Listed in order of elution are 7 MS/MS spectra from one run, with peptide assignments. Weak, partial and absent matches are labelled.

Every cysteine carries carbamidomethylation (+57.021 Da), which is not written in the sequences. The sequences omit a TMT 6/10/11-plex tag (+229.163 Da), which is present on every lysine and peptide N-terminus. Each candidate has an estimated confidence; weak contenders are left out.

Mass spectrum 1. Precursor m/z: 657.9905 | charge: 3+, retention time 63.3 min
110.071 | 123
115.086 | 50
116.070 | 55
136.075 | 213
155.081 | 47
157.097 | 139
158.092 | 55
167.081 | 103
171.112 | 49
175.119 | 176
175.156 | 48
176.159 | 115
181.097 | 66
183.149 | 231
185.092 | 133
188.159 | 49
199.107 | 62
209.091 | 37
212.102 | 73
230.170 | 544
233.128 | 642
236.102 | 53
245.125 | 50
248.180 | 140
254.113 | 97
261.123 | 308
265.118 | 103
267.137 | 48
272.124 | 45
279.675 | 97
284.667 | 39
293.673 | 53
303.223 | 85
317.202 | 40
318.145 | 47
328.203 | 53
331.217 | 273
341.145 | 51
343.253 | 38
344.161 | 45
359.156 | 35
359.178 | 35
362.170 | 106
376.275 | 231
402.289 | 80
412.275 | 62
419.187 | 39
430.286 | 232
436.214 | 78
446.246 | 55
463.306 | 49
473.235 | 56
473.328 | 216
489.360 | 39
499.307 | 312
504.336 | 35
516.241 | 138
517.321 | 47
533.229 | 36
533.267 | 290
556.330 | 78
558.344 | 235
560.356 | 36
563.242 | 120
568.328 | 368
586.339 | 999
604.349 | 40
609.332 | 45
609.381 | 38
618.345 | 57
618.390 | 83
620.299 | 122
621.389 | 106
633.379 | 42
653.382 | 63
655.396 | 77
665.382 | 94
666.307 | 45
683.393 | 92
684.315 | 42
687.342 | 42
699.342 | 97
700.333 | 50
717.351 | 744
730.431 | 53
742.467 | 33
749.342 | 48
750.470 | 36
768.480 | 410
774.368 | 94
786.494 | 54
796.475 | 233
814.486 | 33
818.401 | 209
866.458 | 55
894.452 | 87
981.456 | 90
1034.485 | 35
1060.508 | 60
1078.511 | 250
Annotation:
175.12	y1 +R
436.21	y4 +SSS
533.27	y5 +P
267.14	y5^2
620.30	y6 +S
717.35	y7 +P
359.18	y7^2
818.40	y8 +T
981.46	y9 +Y
1078.51	y10 +P
331.22	b1 +T
430.29	b2 +V
517.32	b3 +S
684.32	b4 +S[Phospho]
894.45	b6 +PI
158.09	y1-17
245.13	y2-17
419.19	y4-17
516.24	y5-17
699.34	y7-18
1060.51	y10-18
412.28	b2-18
499.31	b3-18
586.34	b4-98
666.31	b4-18
683.39	b5-98
796.48	b6-98
303.22	a1
402.29	a2
866.46	a6
157.10	PS-28 internal
167.08	PS-18 internal
171.11	TP-28 internal
181.10	TP-18 internal
185.09	PS internal
199.11	TP internal
233.13	PY-28 internal
254.11	SPS-18 internal
261.12	PY internal
265.12	YT internal
272.12	SPS internal
344.16	PYT-18 internal
359.16	SPSS internal
362.17	PYT internal
136.08	immonium Y
230.17	tag ion
Putative IDs:
  TVSS[Phospho]PIPYTPSPSSSR (90%)
  TVS[Phospho]SPIPYTPSPSSSR (10%)
Molecular formula: C80[13C]4H136N20[15N]O31P; Taxon: Homo sapiens

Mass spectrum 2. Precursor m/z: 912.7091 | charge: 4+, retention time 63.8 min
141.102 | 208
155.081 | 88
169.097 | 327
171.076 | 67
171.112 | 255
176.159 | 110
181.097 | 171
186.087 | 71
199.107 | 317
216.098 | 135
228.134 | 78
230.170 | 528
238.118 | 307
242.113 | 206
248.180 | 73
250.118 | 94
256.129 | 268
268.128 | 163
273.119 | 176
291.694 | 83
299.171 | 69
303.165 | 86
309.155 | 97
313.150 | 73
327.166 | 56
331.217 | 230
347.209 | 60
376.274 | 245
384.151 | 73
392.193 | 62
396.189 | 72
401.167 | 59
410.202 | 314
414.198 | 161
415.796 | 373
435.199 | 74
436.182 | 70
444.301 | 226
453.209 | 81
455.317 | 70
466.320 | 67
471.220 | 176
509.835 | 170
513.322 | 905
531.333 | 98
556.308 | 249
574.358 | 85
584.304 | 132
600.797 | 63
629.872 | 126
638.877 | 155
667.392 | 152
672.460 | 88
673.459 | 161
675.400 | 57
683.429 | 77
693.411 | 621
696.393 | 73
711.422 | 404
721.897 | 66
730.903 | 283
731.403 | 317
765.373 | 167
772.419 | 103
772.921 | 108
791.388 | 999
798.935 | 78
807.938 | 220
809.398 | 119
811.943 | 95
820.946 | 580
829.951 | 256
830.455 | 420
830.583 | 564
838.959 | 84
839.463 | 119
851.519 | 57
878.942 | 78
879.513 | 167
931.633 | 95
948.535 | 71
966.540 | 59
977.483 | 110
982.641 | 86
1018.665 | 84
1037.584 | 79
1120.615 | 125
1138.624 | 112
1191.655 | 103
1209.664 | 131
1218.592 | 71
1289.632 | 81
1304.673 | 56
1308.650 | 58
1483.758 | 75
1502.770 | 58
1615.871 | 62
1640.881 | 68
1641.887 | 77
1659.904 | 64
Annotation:
376.27	y1 +K
830.58	y3 +PK
415.80	y3^2
931.63	y4 +T
466.32	y4^2
1018.67	y5 +S
509.84	y5^2
574.36	y6^2 +E
638.88	y7^2 +E
696.39	y8^2 +D
878.94	y11^2 +PTS[Phospho]
331.22	b1 +T
444.30	b2 +L
809.40	b5 +S[Phospho]PT
977.48	b7 +PA
629.87	y7-18^2
730.90	y9-98^2
829.95	y11-98^2
513.32	b3-98
711.42	b5-98
791.39	b5-18
879.51	b7-98
966.54	b8-98
1037.58	b9-98
1138.62	b10-98
1218.59	b10-18
1209.66	b11-98
1289.63	b11-18
238.12	PAS-18 internal
256.13	PAS internal
273.12	SQG internal
299.17	QGI internal
327.17	PASA internal
414.20	PTSQ internal
471.22	PTSQG internal
584.30	PTSQGI internal
230.17	tag ion
731.40	y9-98^2+i
830.46	y11-98^2+i
Putative IDs:
  TLS[Phospho]PTPASATAPTSQGIPTS[Phospho]DEESTPKK with an M+1 precursor (70%)
  TLSPT[Phospho]PASATAPTSQGIPTS[Phospho]DEESTPKK with an M+1 precursor (20%)
  TLS[Phospho]PTPASATAPTSQGIPT[Phospho]SDEESTPKK with an M+1 precursor (5%)
Taxon: Homo sapiens

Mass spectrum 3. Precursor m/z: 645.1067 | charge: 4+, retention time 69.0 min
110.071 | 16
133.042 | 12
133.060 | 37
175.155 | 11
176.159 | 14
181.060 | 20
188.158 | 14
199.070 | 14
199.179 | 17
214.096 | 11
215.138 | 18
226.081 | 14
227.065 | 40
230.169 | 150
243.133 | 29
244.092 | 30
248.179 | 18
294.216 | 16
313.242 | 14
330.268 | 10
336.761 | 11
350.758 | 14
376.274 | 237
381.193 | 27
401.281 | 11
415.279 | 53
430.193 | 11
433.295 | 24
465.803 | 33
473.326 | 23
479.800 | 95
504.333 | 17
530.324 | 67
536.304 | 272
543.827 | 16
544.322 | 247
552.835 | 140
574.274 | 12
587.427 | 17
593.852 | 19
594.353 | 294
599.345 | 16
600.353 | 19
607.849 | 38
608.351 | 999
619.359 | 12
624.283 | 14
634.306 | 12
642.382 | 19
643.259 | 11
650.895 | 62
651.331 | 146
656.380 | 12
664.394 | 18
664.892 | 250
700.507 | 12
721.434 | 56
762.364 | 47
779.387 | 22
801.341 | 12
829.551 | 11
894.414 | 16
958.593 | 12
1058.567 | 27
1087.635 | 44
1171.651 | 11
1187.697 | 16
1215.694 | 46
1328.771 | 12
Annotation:
376.27	y1 +K
536.30	y2 +C
651.33	y3 +N[Deamidated]
779.39	y4 +Q
894.41	y5 +D
587.43	b1 +K
294.22	b1^2
700.51	b2 +L
350.76	b2^2
829.55	b3 +E
415.28	b3^2
958.59	b4 +E
479.80	b4^2
1087.64	b5 +E
544.32	b5^2
1215.69	b6 +Q
608.35	b6^2
1328.77	b7 +I
664.89	b7^2
721.43	b8^2 +I
634.31	y3-17
762.36	y4-17
599.35	b6-18^2
656.38	b7-17^2
1187.70	a6
215.14	LE-28 internal
243.13	LE internal
244.09	DQ internal
133.04	immonium C(cam)
230.17	tag ion
Putative IDs:
  KLEEEQIILEDQN[Deamidated]CK (99%)
Molecular formula: C103[13C]12H192N23[15N]3O37S; Taxon: Homo sapiens

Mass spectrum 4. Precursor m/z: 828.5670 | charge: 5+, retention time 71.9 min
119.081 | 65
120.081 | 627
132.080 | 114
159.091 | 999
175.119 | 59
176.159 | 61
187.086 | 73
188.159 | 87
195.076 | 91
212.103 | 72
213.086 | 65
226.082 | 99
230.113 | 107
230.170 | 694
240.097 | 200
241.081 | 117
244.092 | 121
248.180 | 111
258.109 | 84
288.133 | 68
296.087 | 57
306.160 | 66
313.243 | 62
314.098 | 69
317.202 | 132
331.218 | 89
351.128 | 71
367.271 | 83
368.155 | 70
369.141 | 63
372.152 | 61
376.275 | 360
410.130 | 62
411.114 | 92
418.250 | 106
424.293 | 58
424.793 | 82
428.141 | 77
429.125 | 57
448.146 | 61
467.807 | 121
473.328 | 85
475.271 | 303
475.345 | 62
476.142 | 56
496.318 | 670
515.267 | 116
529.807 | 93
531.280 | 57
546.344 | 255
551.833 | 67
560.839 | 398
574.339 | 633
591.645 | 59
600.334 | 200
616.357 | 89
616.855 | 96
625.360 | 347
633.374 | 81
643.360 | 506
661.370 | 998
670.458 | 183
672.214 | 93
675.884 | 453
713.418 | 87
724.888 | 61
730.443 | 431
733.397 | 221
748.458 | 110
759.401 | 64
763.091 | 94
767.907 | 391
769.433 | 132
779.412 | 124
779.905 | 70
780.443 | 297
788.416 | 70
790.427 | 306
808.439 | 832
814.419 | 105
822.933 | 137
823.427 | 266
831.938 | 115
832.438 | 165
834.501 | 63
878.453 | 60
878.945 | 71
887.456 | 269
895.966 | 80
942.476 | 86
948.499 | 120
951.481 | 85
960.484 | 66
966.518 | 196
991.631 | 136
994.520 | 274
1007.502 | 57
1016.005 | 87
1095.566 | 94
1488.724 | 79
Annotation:
376.28	y1 +K
367.27	y2^2 +K
424.29	y3^2 +N
467.81	y4^2 +S
991.63	y5 +G
496.32	y5^2
331.22	y5^3
560.84	y6^2 +E
625.36	y7^2 +E
675.88	y8^2 +T
733.40	y9^2 +D
317.20	b1 +S
418.25	b2 +T
475.27	b3 +G
574.34	b4 +V
661.37	b5 +S
808.44	b6 +F
994.52	b7 +W
1095.57	b8 +T
551.83	y6-18^2
616.36	y7-18^2
724.89	y9-17^2
767.91	y10-98^2
831.94	y11-98^2
895.97	y12-98^2
960.48	y13-98^2
643.36	b5-18
790.43	b6-18
546.34	a4
633.37	a5
780.44	a6
966.52	a7
212.10	TQ-18 internal
230.11	TQ internal
240.10	EQ-18 internal
244.09	QD internal
258.11	EQ internal
288.13	WT internal
372.15	NEQ internal
120.08	immonium F
159.09	immonium W
230.17	tag ion
424.79	y3^2+i
616.86	y7-18^2+i
832.44	y11-98^2+i
Putative IDs:
  STGVSFWTQDS[Phospho]DENEQEQQS[Phospho]DTEEGSNKK with an M+1 precursor (80%)
  STGVSFWTQDS[Phospho]DEN[Deamidated]EQEQQS[Phospho]DTEEGSNKK (10%)
Taxon: Homo sapiens

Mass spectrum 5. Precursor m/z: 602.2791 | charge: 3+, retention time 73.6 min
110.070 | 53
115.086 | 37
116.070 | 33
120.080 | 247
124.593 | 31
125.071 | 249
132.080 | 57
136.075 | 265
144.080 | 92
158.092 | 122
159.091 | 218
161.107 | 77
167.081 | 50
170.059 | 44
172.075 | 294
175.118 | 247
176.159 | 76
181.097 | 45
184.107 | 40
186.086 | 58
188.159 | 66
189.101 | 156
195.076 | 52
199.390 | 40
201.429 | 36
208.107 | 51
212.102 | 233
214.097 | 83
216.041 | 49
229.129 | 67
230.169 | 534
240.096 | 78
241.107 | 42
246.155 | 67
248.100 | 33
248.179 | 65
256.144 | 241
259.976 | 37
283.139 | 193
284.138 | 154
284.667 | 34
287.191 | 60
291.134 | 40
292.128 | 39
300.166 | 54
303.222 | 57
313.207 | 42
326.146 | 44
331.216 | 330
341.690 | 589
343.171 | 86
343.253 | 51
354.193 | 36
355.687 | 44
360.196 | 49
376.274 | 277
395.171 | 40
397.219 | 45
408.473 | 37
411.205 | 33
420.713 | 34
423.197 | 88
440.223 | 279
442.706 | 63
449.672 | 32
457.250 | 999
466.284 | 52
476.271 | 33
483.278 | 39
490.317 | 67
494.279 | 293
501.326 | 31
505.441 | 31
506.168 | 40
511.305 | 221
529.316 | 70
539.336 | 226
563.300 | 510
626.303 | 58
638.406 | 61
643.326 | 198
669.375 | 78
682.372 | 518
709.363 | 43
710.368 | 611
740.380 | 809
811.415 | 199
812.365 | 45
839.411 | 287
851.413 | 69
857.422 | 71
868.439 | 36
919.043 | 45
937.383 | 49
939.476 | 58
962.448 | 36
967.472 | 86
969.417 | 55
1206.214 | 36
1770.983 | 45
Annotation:
175.12	y1 +R
246.16	y2 +A
360.20	y3 +N
457.25	y4 +P
229.13	y4^2
643.33	y5 +W
740.38	y6 +P
868.44	y7 +Q
331.22	b1 +T
494.28	b2 +Y
937.38	b5 +S[Phospho]FE
158.09	y1-17
343.17	y3-17
440.22	y4-17
626.30	y5-17
851.41	y7-17
476.27	b2-18
563.30	b3-98
710.37	b4-98
839.41	b5-98
967.47	b6-98
303.22	a1
466.28	a2
184.11	PN-28 internal
186.09	NA internal
212.10	PN internal
256.14	PW-28 internal
283.14	PNA internal
284.14	PW internal
120.08	immonium F
136.08	immonium Y
159.09	immonium W
230.17	tag ion
Putative IDs:
  TYS[Phospho]FEQPWPNAR (99%)
Molecular formula: C77[13C]4H115N19[15N]O25P; Taxon: Homo sapiens

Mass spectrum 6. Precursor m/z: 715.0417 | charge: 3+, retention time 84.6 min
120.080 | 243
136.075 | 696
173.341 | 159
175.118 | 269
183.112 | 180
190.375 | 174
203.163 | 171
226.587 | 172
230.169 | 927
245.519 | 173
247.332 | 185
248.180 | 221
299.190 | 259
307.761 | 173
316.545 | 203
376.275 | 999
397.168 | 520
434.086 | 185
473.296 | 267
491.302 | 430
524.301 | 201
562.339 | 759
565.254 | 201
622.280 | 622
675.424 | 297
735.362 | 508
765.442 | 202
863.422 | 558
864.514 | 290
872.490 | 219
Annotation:
376.28	y1 +K
491.30	y2 +D
562.34	y3 +A
675.42	y4 +L
397.17	b1 +S[Phospho]
565.25	b3 +PA
622.28	b4 +G
735.36	b5 +L
863.42	b6 +Q
473.30	y2-18
524.30	b4-98
765.44	b6-98
864.51	b7-98
136.08	immonium Y
230.17	tag ion
Putative IDs:
  S[Phospho]PAGLQVLN[Deamidated]DYLADK (70%)
  S[Phospho]PAGLQVLNDYLADK with an M+1 precursor (20%)
Taxon: Homo sapiens

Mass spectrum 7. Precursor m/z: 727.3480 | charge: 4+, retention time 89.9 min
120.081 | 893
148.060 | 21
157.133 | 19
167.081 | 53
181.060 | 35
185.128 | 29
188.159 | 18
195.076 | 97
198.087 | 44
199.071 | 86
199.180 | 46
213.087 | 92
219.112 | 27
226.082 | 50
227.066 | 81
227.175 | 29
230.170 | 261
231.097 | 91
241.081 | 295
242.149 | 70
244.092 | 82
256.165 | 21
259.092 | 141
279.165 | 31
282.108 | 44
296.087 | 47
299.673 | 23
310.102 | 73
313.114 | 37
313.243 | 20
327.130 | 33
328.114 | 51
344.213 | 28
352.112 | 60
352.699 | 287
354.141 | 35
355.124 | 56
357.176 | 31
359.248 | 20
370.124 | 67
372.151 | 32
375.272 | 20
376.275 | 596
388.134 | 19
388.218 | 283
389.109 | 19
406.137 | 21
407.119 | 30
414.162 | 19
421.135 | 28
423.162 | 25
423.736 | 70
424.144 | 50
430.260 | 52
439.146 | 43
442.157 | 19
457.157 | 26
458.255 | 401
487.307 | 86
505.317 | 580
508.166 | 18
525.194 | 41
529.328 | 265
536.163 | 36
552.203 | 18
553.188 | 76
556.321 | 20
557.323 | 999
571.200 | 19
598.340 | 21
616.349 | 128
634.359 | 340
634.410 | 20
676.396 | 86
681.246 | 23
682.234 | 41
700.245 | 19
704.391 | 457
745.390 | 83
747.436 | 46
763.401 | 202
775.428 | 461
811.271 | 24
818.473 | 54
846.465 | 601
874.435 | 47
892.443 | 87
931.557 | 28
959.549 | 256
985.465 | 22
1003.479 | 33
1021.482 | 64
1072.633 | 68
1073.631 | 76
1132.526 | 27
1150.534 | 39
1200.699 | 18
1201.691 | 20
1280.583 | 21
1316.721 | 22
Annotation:
376.28	y1 +K
505.32	y2 +E
634.36	y3 +E
763.40	y4 +E
892.44	y5 +E
1021.48	y6 +E
931.56	b5
359.25	y1-17
487.31	y2-18
616.35	y3-18
745.39	y4-18
874.44	y5-18
1003.48	y6-18
370.12	EEE-18 internal
388.13	EEE internal
230.17	tag ion
Putative IDs:
  GKAESSNSSSSDDSSEEEEEK with an M+1 precursor (85%)
  GKAESSN[Deamidated]SSSSDDSSEEEEEK (5%)
Molecular formula: C107[13C]12H192N27[15N]3O53; Taxon: Homo sapiens

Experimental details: Biological source: Homo sapiens. Experimental condition: material: biliary tract cancer cells; strain: KKU-100; time: 30 min; extract: Fe(III)-IMAC phosphopeptide enrichment. Proteins were cut into peptides with trypsin. Measurements were performed with Q Exactive as the instrument.